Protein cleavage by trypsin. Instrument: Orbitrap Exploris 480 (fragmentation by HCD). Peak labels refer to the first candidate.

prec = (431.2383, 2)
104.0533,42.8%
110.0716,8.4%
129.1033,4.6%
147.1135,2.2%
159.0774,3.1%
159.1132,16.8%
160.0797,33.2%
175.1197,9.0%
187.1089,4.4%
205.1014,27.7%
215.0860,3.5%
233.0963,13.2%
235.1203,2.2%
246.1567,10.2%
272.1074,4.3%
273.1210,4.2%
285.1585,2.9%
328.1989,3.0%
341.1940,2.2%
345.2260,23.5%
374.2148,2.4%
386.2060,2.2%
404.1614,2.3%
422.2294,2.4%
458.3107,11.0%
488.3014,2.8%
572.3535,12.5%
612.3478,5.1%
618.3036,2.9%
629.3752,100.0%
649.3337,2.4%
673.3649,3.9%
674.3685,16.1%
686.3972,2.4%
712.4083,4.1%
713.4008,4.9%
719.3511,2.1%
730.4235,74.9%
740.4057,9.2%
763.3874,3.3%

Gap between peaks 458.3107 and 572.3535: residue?
Delta = 114.0428; match: asparagine (N) (residue mass 114.0429).

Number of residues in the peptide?
8 amino acid residues.

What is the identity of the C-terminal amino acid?
R, that is, arginine.

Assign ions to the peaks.
- y1 +R, 175.1197
- y2 +A, 246.1567
- y3 +V, 345.2260
- y4 +I, 458.3107
- y5 +N, 572.3535
- y6 +G, 629.3752
- y7 +T, 730.4235
- b2 +MT, 233.0963
- b4 +GN, 404.1614
- y3-17, 328.1989
- y6-17, 612.3478
- y7-18, 712.4083
- y7-17, 713.4008
- b2-18, 215.0860
- b3-18, 272.1074
- a2, 205.1014
- p-18^2, 422.2294
- int TG, 159.0774
- int TGN, 273.1210
- int GNI, 285.1585
- int TGNI, 386.2060
- imm. M, 104.0533

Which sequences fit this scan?
MTGNIVAR
Estimated confidence: 99%

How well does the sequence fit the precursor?
The m/z calculates to 431.2342, so the error is +9.5 ppm.